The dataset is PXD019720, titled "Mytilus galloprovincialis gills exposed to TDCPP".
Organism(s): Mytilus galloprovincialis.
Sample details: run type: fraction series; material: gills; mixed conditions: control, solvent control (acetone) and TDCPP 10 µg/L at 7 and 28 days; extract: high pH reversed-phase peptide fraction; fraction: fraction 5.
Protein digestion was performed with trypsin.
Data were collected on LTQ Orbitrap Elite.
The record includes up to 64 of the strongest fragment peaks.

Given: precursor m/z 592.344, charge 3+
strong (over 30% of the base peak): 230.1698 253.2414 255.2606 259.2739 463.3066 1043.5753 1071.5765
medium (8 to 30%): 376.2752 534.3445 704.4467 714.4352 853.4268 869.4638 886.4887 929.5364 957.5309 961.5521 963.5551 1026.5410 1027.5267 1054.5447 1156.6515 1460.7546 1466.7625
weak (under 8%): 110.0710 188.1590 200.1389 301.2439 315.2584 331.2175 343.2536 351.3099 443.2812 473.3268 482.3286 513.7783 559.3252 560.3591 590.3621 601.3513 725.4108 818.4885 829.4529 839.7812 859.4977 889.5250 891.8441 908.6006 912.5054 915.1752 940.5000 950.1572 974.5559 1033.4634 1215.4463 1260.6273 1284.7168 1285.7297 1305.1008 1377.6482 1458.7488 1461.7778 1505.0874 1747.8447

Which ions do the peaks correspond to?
{"whole tag": 230.1698, "b8": 1071.5765, "y2": 463.3066, "a8": 1043.5753, "b7": 957.5309, "y3": 534.3445, "y1": 376.2752, "b8-NH3": 1054.5447, "y8-NH3": 929.5364, "b6-NH3": 869.4638, "y5": 704.4467, "b6": 886.4887, "b7-NH3": 940.5000, "y6": 818.4885, "b4-NH3": 725.4108, "b2-NH3": 482.3286, "b1": 343.2536, "a1": 315.2584, "y7": 889.5250}

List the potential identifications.
(tmt)-LRENSGANIGASK(tmt) (confidence 0.99)

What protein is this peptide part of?
Sperm microtubule inner protein 1 C-terminal domain-containing protein (MGAL_10B024071, A0A8B6G6D6), residues 33 to 45.